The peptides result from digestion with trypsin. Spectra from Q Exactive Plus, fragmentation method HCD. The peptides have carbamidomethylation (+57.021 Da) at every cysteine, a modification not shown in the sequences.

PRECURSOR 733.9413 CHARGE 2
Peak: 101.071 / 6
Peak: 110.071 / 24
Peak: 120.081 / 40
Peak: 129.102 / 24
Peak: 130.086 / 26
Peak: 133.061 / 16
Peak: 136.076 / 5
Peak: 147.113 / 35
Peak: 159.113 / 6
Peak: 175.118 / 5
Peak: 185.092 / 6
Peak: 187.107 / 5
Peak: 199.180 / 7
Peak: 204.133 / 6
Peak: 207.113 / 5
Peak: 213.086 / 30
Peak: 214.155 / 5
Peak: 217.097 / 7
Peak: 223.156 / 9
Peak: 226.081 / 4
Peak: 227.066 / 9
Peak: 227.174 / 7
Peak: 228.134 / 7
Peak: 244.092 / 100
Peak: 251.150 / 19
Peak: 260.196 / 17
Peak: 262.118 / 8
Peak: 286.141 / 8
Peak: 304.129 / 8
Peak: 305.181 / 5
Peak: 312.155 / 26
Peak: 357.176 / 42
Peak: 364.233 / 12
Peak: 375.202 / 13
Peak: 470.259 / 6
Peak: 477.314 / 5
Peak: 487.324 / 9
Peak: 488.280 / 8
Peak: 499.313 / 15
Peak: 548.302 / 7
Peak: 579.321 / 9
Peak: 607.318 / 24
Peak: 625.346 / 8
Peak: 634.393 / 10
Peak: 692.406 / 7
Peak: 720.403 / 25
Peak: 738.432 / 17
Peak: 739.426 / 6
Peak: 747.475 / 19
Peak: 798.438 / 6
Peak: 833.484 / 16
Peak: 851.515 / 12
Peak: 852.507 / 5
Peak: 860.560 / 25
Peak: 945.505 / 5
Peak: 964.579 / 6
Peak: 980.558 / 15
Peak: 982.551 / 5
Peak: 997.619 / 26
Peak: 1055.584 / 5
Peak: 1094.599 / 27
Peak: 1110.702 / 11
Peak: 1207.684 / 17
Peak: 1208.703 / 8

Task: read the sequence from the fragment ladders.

Precursor record: m/z 733.9413 | charge 2+ | neutral mass 1465.868 Da.

y ions read from the C-terminal end; the starting point is water plus a proton (19.018):
y1 147.113: +128.095 = K
y2 260.196: +113.083 = L/I
y4 487.324: +227.128 = a mass that would fit A + R, or L/I + N, or Q + V
y5 634.393: +147.069 = F
y6 747.475: +113.082 = L/I
y7 860.560: +113.085 = L/I
y8 997.619: +137.059 = H
y9 1110.702: +113.083 = L/I
MH+ exceeds the last y ion by 356.17, corresponding to residues not identified by this step

b ions read from the N-terminal end; the starting point is a proton (1.007):
b2 244.092: +243.085 = a mass that would fit D + Q, or E + N, or G + W
b3 357.176: +113.084 = L/I
b4 470.259: +113.083 = L/I
b5 607.318: +137.059 = H
b6 720.403: +113.085 = L/I
b7 833.484: +113.081 = L/I
b8 980.558: +147.074 = F
b9 1094.599: +114.041 = N
b10 1207.684: +113.085 = L/I
The gap from the last b ion to the whole peptide (MH+, less water) is 241.18, which corresponds to a mass that would fit K + L/I

Result: [243.085 Da]LLHLLFNLLK, incomplete where a mass is shown. L is written for L/I.

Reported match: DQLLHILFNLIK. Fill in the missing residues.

DQ weighs 243.086, for the gap of 243.085.
Total: 1465.866 Da calculated, 1465.868 Da from the precursor.

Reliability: 99%
Fragment ions:
101.071: Imm-Q
110.071: Imm-H
120.081: Imm-F
129.102: y1-H2O
130.086: y1-NH3
147.113: y1
199.180: LL-CO internal
223.156: LH-CO internal
226.081: b2-H2O
227.066: b2-NH3
227.174: LL internal
228.134: NL internal
244.092: b2
251.150: LH internal
260.196: y2
262.118: FN internal
357.176: b3
364.233: LLH internal
375.202: LFN internal
470.259: b4
487.324: y4
499.313: y8++
579.321: a5
607.318: b5
634.393: y5
692.406: a6
720.403: b6
747.475: y6
833.484: b7
860.560: y7
980.558: b8
997.619: y8
1094.599: b9
1110.702: y9
1207.684: b10